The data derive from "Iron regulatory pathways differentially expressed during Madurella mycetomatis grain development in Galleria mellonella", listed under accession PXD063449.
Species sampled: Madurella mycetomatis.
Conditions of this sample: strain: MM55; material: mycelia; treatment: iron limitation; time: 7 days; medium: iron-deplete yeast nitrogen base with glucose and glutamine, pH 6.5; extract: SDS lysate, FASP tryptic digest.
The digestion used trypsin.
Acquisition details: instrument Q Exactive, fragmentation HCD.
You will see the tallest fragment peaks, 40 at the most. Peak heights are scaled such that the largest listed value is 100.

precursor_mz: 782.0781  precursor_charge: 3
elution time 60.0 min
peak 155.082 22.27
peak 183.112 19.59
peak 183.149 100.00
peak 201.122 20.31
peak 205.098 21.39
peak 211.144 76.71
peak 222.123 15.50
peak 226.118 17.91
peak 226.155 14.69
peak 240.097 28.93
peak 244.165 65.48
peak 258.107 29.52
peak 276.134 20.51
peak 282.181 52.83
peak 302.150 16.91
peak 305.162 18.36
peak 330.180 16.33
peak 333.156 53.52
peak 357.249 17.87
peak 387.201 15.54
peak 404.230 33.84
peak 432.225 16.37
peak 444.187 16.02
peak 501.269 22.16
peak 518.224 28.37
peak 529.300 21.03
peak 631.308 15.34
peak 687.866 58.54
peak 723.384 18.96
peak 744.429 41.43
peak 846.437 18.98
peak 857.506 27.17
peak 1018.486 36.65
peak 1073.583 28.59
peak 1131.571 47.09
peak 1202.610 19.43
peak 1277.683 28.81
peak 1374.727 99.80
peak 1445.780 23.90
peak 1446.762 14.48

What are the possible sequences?
GAFGVEQPIAPGFSEISKGDLPK
Reliability: 99%
Not ruled out: none

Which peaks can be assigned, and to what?
244.165: y2 | 357.249: y3 | 529.300: y5 | 744.429: y7 | 857.506: y8 | 1073.583: y10 | 1277.683: y12 | 1374.727: y13 | 687.866: y13++ | 723.384: y14++ | 276.134: b3 | 333.156: b4 | 432.225: b5 | 226.155: y2-H2O | 305.162: a4 | 404.230: a5 | 155.082: int(PG) | 183.112: int(IS-H2O) | 183.149: int(PI-CO) | 201.122: int(IS) | 205.098: int(FG) | 211.144: int(PI) | 226.118: int(QP) | 240.097: int(EQ-H2O) | 258.107: int(EQ) | 282.181: int(PIA) | 302.150: int(PGF) | 518.224: int(PGFSE) | 631.308: int(PGFSEI)

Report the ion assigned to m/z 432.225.
Ion: b5. m/z: 432.225. Corresponds to the first 5 residues (GAFGV), charge 1+.